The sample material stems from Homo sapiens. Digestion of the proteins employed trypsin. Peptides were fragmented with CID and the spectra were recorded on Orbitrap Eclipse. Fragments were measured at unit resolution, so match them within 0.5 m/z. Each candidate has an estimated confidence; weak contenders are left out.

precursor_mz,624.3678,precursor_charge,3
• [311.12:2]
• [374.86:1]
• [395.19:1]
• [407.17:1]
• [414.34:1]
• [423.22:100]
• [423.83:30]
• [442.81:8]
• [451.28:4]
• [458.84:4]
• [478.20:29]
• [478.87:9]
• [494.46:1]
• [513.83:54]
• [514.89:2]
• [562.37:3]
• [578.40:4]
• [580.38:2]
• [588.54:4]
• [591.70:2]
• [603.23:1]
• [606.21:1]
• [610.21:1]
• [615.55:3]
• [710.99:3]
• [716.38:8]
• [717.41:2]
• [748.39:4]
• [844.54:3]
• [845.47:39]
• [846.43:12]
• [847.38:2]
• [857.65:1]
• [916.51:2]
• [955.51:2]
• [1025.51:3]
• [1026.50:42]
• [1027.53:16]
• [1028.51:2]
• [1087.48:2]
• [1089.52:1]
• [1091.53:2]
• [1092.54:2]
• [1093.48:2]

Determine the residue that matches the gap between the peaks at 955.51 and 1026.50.
Observed difference: 70.99. Matching residue: alanine (A). Residue mass: 71.04.

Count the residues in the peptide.
Residue count: 14.

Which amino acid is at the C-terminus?
That is lysine (K).

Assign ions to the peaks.
y5^2 at 423.22; b7^2 at 442.81; y1 at 451.28; y6^2 at 458.84; b8^2 at 478.20; b9^2 at 513.83; y9^2 at 578.40; y2 at 580.38; b13^2 at 710.99; b5 at 716.38; b5 13C at 717.41; y4 at 748.39; y5 at 845.47; y5 13C at 846.43; b8 at 955.51; b9 at 1026.50; b9 13C at 1027.53

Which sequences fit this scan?
(tmtpro)-TAPAAPAAAPPAEK(tmtpro), firm

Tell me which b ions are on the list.
b5, b7, b8, b9 and b13.

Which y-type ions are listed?
y1, y2, y4, y5, y6 and y9.